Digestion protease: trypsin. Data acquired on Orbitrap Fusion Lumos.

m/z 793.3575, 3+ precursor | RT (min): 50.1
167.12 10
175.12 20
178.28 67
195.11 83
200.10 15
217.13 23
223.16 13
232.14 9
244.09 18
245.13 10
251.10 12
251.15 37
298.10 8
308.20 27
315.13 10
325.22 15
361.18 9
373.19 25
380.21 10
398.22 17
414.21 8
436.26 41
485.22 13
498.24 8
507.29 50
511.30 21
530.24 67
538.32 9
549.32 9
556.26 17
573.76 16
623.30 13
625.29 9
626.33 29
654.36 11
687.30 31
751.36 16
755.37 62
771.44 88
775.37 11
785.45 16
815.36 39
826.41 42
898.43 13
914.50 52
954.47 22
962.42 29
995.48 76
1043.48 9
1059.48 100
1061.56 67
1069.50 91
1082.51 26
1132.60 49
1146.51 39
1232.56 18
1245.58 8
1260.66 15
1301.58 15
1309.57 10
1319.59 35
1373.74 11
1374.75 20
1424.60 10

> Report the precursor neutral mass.
Taking the proton mass 1.00728 off the m/z and then multiplying by 3 gives 2377.051 Da.

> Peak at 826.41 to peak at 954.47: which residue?
The gap is 128.06, which matches glutamine (Q), residue mass 128.06.

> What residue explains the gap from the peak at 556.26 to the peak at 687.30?
It works out to 131.04, which fits methionine (M) (residue mass 131.04).

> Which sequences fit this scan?
HLFIDEAQDYSPFQMAYM(ox)R - near certain

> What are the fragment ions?
175.12 -> y1, 485.22 -> y3, 556.26 -> y4, 687.30 -> y5, 815.36 -> y6, 962.42 -> y7, 1059.48 -> y8, 530.24 -> y8++, 1146.51 -> y9, 573.76 -> y9++, 1309.57 -> y10, 1424.60 -> y11, 251.15 -> b2, 398.22 -> b3, 511.30 -> b4, 626.33 -> b5, 755.37 -> b6, 826.41 -> b7, 954.47 -> b8, 1069.50 -> b9, 1232.56 -> b10, 1319.59 -> b11, 623.30 -> y5-CH4SO, 751.36 -> y6-CH4SO, 898.43 -> y7-CH4SO, 995.48 -> y8-CH4SO, 498.24 -> y8-CH4SO++, 1082.51 -> y9-CH4SO, 1245.58 -> y10-CH4SO, 380.21 -> b3-H2O, 1301.58 -> b11-H2O, 223.16 -> a2, 200.10 -> int(AQ), 217.13 -> int(PF-CO), 244.09 -> int(QD), 245.13 -> int(PF), 251.10 -> int(YS), 315.13 -> int(AQD), 373.19 -> int(PFQ)